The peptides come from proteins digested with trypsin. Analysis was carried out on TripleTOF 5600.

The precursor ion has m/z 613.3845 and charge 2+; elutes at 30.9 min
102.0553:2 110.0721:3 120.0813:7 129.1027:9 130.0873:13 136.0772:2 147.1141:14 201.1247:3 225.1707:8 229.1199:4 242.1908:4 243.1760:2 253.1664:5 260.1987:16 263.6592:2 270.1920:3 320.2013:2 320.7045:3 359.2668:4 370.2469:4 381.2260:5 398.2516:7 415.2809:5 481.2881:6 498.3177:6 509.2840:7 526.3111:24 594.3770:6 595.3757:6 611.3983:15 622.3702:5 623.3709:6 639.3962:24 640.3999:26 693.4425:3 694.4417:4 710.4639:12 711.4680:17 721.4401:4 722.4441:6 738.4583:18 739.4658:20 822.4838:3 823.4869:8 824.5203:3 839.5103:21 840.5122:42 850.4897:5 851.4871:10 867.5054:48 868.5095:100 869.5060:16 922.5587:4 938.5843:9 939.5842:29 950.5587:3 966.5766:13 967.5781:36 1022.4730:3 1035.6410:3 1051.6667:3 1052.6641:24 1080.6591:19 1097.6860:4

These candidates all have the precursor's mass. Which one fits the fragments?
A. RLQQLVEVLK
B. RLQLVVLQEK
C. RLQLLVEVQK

Answer: A

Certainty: confident, 99%
Labelled peaks:
147.11: y1
260.20: y2
359.27: y3
270.19: b2
398.25: b3
526.31: b4
639.40: b5
320.20: b5^2+
738.46: b6
867.51: b7
966.58: b8
129.10: y1-18
130.09: y1-17
253.17: b2-17
381.23: b3-17
509.28: b4-17
622.37: b5-17
721.44: b6-17
498.32: a4
611.40: a5
710.46: a6
839.51: a7
938.58: a8
102.06: imm. E